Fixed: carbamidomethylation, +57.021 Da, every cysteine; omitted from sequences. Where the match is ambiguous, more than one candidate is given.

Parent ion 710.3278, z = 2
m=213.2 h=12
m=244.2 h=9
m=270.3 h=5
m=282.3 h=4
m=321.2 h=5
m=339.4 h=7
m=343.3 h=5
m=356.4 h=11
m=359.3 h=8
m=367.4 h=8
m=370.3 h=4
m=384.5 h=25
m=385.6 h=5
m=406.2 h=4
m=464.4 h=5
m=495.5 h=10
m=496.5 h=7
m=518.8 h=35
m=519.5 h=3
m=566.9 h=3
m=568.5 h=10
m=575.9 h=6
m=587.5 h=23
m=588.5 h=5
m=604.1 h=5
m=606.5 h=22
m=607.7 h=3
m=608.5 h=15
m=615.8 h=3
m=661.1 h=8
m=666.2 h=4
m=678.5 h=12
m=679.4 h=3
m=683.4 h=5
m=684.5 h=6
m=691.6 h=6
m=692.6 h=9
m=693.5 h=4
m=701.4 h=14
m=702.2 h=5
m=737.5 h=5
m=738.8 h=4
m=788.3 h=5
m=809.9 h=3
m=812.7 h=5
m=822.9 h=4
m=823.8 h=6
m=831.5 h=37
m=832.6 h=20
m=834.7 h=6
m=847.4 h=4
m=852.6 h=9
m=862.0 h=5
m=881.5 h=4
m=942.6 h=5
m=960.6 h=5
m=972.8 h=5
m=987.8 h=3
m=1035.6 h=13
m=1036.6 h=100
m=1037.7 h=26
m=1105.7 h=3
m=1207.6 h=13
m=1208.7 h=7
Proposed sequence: VLGNPSN(deam)EEM(ox)NAK
Match confidence: 0.98
Molecular formula: C57H94N16O24S
Monoisotopic mass: 1418.6348 Da
Matched intensity: 51%
Bonds covered: 7 of 12
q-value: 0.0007
Species: Mus musculus
Neutral mass: 1418.641 Da
Identified fragments: 1036.6 = y9; 518.8 = y9 2+; 1037.7 = y9 13C; 384.5 = b4; 608.5 = y5; 701.4 = p-H2O 2+; 1207.6 = y11; 213.2 = b2; 356.4 = a4; 568.5 = b6; 852.6 = y7; 661.1 = y12 2+; 367.4 = b4-NH3; 1208.7 = y11 13C; 575.9 = y10 2+; 737.5 = y6; 812.7 = b8; 683.4 = b7; 270.3 = b3; 385.6 = b4 13C; 464.4 = b5-NH3

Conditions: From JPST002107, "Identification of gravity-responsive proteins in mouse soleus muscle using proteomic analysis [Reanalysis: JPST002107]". Sampled organism(s): Mus musculus. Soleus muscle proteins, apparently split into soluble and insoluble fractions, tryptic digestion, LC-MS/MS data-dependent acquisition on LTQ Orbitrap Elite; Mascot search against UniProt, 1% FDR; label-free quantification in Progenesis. Sample conditions: strain: C57BL/6J; material: soleus muscle; treatment: spaceflight. The digesting enzyme was trypsin. Run on LTQ Orbitrap Elite. Fragment m/z values are accurate only to about 0.5.